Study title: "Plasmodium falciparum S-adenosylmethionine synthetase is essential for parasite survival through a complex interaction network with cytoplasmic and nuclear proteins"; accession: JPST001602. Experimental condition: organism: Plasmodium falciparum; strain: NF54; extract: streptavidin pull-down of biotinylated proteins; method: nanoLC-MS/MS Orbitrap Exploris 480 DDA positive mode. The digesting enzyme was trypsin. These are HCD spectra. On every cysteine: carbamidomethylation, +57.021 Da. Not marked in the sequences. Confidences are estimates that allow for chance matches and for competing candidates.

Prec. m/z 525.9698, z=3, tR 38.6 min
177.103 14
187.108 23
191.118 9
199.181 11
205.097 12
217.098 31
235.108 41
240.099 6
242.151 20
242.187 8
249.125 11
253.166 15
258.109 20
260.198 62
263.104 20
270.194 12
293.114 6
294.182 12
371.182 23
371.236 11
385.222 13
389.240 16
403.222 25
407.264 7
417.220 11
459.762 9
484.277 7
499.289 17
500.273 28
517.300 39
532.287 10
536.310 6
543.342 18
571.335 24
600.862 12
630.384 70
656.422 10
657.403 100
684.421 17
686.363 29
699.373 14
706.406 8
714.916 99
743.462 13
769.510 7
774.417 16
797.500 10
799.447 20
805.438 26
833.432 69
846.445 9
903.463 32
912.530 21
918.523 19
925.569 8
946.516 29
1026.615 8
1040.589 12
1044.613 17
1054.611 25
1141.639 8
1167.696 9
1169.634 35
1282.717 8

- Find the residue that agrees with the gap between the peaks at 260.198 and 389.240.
  Between the peaks lies a gap of 129.042, matching glutamate (E), for which the residue mass is 129.043.

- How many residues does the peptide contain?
  Number of residues: 13.

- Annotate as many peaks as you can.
  260.198 y2
389.240 y3
517.300 y4
630.384 y5
743.462 y6
1044.613 y9
600.862 y10^2
657.403 y11^2
714.916 y12^2
263.104 b2
532.287 b4
686.363 b6
833.432 b7
417.220 b7^2
946.516 b8
242.187 y2-H2O
499.289 y4-H2O
500.273 y4-NH3
706.406 y12-NH3^2
235.108 a2
805.438 a7
918.523 a8
177.103 internal GF-CO
205.097 internal GF
240.099 internal QE-H2O
242.151 internal IQ
258.109 internal QE
270.194 internal LR
385.222 internal DLR
484.277 internal IIQE

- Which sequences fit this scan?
  - FDLRPGFIIQELK: 99%

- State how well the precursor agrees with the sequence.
  From the calculated m/z, 525.9680, an error of +3.5 ppm follows.